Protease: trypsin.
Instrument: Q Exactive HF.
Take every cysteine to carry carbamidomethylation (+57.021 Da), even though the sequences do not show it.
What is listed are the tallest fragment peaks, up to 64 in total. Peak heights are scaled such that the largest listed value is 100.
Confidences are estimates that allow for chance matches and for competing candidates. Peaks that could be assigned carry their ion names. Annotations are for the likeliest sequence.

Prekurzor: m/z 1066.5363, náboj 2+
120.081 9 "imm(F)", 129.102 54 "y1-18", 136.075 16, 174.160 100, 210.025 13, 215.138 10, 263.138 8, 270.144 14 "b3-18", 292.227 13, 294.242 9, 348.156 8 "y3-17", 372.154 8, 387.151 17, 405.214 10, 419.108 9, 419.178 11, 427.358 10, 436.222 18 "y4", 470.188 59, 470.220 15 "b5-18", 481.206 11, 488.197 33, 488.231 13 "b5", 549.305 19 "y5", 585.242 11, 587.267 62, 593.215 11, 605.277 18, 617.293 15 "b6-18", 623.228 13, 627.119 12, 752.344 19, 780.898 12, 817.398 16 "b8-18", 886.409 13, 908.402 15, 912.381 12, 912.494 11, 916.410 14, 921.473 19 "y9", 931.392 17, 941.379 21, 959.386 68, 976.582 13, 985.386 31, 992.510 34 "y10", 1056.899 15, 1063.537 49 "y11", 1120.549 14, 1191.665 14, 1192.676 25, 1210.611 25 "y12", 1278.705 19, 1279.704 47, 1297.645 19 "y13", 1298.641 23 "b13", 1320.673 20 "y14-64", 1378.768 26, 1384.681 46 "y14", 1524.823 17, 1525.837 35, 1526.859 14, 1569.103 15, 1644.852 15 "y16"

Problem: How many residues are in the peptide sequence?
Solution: Its length is 21 residues.

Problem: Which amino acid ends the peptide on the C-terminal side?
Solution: K = lysine.

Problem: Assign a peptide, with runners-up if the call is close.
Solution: STVEAFLSSFAASADVLAM(+15.99)AK, 99%

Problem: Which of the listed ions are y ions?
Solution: y4, y5, y9, y10, y11, y12, y13, y14 and y16.

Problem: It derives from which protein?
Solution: Cytochrome b-c1 complex subunit Rieske, mitochondrial (RIP1, A0A1D8PJX3), residues 70 to 90.